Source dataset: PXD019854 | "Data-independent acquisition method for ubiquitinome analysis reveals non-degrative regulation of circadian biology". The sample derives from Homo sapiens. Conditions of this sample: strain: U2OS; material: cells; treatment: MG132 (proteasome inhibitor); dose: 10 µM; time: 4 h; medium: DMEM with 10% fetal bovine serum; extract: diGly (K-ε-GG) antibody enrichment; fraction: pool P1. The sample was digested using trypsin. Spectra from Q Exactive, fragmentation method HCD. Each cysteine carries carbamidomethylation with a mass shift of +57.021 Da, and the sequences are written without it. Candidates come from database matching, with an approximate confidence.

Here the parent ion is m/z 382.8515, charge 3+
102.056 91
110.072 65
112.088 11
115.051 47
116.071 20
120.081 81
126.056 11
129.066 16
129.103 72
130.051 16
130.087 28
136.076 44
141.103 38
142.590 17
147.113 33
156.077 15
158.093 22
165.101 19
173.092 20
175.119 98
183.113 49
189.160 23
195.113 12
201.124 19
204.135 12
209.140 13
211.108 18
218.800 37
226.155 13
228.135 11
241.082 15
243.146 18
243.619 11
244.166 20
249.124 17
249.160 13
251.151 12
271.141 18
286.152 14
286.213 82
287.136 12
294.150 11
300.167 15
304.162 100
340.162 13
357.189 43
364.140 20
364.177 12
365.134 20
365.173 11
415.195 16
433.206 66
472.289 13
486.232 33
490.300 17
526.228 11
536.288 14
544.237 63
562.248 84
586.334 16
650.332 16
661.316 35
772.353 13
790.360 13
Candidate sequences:
#1 NK(gg)EVEEER - 99%
Molecular formula: C45H75N15O20 | Mass error: +1.2 ppm | Matched intensity: 40% | Bond coverage: 6 of 7 | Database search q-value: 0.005 | Protein match: Oncostatin-M-specific receptor subunit beta (OSMR, Q99650) | Protein positions: 528-535 | Protein's organism: Homo sapiens | Cleavage: one end was not made by the enzyme | Order taken from the database: N1-K2
Peak identities: 304.162 is y2, 175.119 is y1, 102.056 is Imm-E, 562.248 is y4, 433.206 is y3, 544.237 is y4-H2O, 357.189 is b2, 661.316 is y5, 486.232 is b3, 158.093 is y1-NH3, 415.195 is y3-H2O, 286.152 is y2-H2O, 790.360 is y6, 340.162 is b2-NH3, 772.353 is y6-H2O, 287.136 is y2-NH3, 243.619 is b3++, 112.088 is Imm-R-NH3